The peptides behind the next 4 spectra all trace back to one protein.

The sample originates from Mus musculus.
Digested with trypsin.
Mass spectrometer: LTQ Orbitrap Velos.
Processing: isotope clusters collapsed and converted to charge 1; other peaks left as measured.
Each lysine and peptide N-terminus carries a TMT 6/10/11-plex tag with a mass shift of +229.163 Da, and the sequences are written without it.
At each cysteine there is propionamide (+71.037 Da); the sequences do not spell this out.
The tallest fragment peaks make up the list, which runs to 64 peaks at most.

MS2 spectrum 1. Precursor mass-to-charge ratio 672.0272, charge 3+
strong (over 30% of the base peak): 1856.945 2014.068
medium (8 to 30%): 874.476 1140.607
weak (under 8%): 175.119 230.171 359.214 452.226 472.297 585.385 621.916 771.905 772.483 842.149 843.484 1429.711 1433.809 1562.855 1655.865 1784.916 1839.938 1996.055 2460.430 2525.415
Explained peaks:
- y1, 175.119
- y3, 452.226
- y7, 1140.607
- y10, 1429.711
- y12, 1655.865
- b1, 359.214
- b2, 472.297
- b3, 585.385
- b6, 874.476
- b9, 1433.809
- b10, 1562.855
- p, 2014.068
- whole tag, 230.171
Sequence: ELLSSDAMKEYNR (99%)

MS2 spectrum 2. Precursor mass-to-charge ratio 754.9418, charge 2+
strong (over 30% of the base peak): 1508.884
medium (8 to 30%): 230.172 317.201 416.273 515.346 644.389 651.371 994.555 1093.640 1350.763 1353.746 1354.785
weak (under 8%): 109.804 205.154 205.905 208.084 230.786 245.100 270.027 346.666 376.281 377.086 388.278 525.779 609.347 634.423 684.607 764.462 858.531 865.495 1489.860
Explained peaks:
- y1, 376.281
- y3, 651.371
- y4, 764.462
- y5, 865.495
- y6, 994.555
- y7, 1093.640
- b1, 317.201
- b2, 416.273
- b3, 515.346
- b4, 644.389
- b6, 858.531
- a2, 388.278
- p, 1508.884
- whole tag, 230.172
Sequence: SVVETLCTK (99%)

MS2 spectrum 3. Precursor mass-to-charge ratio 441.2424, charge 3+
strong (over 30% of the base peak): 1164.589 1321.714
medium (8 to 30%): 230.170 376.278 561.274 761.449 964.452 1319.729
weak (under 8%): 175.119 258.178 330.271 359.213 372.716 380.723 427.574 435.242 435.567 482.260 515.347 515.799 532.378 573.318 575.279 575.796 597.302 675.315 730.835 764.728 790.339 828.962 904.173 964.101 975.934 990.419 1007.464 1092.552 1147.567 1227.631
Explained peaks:
- y1, 376.278
- y2, 532.378
- y4, 761.449
- y6²⁺, 482.260
- b1, 359.213
- b3, 561.274
- b4, 675.315
- b5, 790.339
- y2-NH3, 515.347
- y2-NH3²⁺, 258.178
- y4-NH3²⁺, 372.716
- p-H2O³⁺, 435.242
- p-NH3³⁺, 435.567
- p, 1321.714
- whole tag, 230.170
Sequence: ESDNDRK (98%)

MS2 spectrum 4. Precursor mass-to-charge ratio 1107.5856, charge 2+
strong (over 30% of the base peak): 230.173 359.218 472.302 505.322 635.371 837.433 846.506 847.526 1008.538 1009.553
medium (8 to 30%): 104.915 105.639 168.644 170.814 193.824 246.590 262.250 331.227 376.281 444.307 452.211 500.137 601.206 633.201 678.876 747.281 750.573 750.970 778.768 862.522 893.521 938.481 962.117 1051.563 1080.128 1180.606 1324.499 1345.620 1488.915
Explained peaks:
- y1, 376.281
- y2, 505.322
- y5, 846.506
- b1, 359.218
- b2, 472.302
- b3, 635.371
- b5, 837.433
- b6, 938.481
- b7, 1051.563
- b8, 1180.606
- a1, 331.227
- a2, 444.307
- whole tag, 230.173
Sequence: EIYSDTLESTPMLEK (99%)

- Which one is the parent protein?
  Inositol polyphosphate-5-phosphatase A (Inpp5a, Q7TNC9).

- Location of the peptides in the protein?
  ELLSSDAMKEYNR (74-86), EIYSDTLESTPMLEK (134-148), SVVETLCTK (241-249), ESDNDRK (270-276).

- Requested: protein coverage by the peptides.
  Sequence coverage: 44/412 residues, 11%.